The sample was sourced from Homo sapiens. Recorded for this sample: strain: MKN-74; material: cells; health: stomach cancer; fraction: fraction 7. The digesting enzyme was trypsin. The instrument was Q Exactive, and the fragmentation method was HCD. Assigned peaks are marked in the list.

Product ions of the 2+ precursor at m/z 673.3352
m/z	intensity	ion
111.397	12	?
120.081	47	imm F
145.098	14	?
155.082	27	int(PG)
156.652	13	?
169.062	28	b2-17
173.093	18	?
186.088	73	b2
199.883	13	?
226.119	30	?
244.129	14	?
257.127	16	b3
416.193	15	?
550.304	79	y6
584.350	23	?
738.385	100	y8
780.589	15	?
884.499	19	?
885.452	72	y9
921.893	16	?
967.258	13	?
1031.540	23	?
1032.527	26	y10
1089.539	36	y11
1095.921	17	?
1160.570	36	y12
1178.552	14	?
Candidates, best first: {"GQAGFFSTPGGASR(+6)": "90%"}
Modified residues: a heavy SILAC label on R14
Elemental formula: C52[13C]6H86N18O19
Theoretical neutral mass: 1344.6518 Da
Mass error: +3.0 ppm
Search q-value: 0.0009
Stretches of unproven order: G1-Q2, S7-T8, P9-R14